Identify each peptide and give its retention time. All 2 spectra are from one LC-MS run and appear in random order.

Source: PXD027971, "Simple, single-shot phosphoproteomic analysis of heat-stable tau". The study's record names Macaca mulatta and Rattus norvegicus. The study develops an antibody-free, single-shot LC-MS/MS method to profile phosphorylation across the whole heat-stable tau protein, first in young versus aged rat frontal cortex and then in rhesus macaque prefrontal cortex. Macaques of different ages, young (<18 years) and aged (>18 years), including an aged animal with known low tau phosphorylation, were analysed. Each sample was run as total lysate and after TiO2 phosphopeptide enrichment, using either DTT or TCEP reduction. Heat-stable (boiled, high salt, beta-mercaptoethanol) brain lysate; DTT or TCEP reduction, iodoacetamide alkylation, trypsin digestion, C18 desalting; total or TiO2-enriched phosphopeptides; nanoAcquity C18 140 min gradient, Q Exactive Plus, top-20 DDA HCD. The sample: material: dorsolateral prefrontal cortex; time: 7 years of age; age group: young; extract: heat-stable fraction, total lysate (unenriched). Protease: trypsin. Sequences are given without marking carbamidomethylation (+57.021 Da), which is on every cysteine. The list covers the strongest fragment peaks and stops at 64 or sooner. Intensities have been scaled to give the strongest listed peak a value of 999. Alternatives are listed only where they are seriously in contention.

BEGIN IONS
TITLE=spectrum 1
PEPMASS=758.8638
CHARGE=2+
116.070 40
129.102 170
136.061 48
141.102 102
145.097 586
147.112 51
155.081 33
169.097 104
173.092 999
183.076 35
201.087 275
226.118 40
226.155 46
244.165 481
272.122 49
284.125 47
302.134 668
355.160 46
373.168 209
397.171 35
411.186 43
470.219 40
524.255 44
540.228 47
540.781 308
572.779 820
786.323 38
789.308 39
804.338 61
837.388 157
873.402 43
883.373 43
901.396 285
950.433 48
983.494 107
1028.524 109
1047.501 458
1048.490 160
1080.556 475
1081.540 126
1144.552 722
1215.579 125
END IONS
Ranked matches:
* TAEAPPSEEM[+15.9949]TLPK | very high, 99%
Fragment ions: y_1 147.11, y_2 244.17, y_9 1047.50, y_9(2+) 524.26, y_10 1144.55, y_10(2+) 572.78, y_11 1215.58, b_2 173.09, b_3 302.13, b_4 373.17, b_5 470.22, y_1-H2O 129.10, y_2-H2O 226.16, y_10-CH4SO 1080.56, y_10-CH4SO(2+) 540.78, b_2-H2O 155.08, b_3-H2O 284.13, b_4-H2O 355.16, a_2 145.10, internal-AP-CO 141.10, internal-AP 169.10, internal-AE-H2O 183.08, internal-AE 201.09, internal-AEA 272.12, internal-PPSE 411.19, internal-PPSEE 540.23
Elution time: 56.9 minutes

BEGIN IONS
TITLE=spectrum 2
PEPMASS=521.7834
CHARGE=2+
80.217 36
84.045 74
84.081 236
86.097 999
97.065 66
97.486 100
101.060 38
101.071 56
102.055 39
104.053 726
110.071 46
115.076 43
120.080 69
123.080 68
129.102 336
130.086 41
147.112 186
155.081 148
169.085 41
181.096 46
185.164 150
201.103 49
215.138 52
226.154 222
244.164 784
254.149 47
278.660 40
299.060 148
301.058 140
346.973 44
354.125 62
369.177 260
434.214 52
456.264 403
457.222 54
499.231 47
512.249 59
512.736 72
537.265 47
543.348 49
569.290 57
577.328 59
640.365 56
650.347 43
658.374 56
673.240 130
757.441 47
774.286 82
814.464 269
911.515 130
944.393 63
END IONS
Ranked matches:
* MPGVDISVPK | very high, 99%
Fragment ions: y_1 147.11, y_2 244.16, y_5 543.35, y_6 658.37, y_7 757.44, y_8 814.46, y_9 911.52, y_9(2+) 456.26, y_1-H2O 129.10, y_1-NH3 130.09, y_2-H2O 226.15, y_6-H2O 640.37, a_2 201.10, internal-PG 155.08, internal-PGV 254.15, internal-PGVD 369.18, internal-PGVDIS 569.29, Imm-K-NH3 84.08, Imm-L/I 86.10, Imm-M 104.05
Elution time: 96.4 minutes